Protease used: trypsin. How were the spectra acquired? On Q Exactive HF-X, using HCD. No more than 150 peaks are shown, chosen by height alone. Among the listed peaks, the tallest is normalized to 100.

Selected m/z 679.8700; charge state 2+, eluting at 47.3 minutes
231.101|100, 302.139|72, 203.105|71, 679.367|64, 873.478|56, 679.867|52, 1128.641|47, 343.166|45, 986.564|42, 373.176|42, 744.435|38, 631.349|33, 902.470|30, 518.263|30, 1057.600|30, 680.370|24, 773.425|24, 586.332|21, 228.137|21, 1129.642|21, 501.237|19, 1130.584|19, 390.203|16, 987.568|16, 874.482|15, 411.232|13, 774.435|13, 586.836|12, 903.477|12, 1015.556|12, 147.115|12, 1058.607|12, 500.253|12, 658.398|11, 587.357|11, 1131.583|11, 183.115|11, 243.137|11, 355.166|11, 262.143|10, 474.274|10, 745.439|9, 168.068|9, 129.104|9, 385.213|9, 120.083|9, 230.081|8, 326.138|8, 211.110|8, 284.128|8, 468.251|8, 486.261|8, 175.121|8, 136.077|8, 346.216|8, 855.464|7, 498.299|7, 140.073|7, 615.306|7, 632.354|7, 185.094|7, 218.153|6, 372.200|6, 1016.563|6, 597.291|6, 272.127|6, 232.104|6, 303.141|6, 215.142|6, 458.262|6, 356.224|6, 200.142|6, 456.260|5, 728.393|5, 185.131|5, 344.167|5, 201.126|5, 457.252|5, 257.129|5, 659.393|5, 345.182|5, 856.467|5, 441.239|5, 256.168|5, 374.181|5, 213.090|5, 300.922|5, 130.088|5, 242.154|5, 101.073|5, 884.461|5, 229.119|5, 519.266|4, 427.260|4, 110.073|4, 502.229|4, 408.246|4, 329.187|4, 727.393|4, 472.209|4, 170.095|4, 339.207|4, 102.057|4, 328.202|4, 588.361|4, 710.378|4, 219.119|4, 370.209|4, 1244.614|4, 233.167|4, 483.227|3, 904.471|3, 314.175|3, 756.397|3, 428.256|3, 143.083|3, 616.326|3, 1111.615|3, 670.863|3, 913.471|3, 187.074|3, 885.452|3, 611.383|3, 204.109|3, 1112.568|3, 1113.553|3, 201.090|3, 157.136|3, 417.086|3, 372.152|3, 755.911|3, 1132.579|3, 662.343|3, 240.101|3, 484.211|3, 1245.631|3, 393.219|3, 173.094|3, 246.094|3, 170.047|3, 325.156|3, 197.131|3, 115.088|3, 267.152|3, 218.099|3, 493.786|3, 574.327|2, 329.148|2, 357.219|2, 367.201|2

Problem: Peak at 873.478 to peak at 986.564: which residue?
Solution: The residue mass of leucine or isoleucine (L/I) is 113.084, which matches the gap of 113.086.

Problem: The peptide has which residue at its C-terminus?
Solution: It is lysine (K).

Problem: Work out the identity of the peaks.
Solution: 147.115: y1+, 262.143: y2+, 390.203: y3+, 518.263: y4+, 631.349: y5+, 744.435: y6+, 873.478: y7+, 986.564: y8+, 493.786: y8++, 1057.600: y9+, 1128.641: y10+, 231.101: b2+, 302.139: b3+, 373.176: b4+, 486.261: b5+, 615.306: b6+, 728.393: b7+, 129.104: y1-H2O+, 130.088: y1-NH3+, 500.253: y4-H2O+, 501.237: y4-NH3+, 855.464: y7-H2O+, 1111.615: y10-NH3+, 213.090: b2-H2O+, 284.128: b3-H2O+, 355.166: b4-H2O+, 468.251: b5-H2O+, 597.291: b6-H2O+, 710.378: b7-H2O+, 203.105: a2+, 345.182: a4+, 670.863: p-H2O++, 679.867: p++, 115.088: AA-CO internal, 143.083: AA internal, 157.136: AL-CO internal, 173.094: EA-CO internal, 185.131: AL internal, 201.090: EA internal, 215.142: LE-CO internal, 242.154: IQ internal, 243.137: LE internal, 256.168: AAL internal, 257.129: QQ internal, 272.127: EAA internal, 314.175: ALE internal, 356.224: LEL internal, 385.213: EAAL internal, 427.260: ALEL internal, 101.073: Imm-Q, 102.057: Imm-E, 204.109: a2+ 13C, 232.104: b2+ 13C, 303.141: b3+ 13C, 374.181: b4+ 13C, 519.266: y4+ 13C, 632.354: y5+ 13C, 680.370: p++ 13C, 745.439: y6+ 13C, 856.467: y7-H2O+ 13C, 874.482: y7+ 13C, 987.568: y8+ 13C, 1058.607: y9+ 13C, 1129.642: y10+ 13C

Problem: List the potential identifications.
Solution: TEAALELIQQDK, probability 0.99
Looks chimeric with: LNDLEDALQQAK [z=2] - 218.153: y2+, 228.137: b2+, 343.166: b3+, 474.274: y4+, 587.357: y5+, 658.398: y6+, 773.425: y7+, 902.470: y8+, 1015.556: y9+, 1130.584: y10+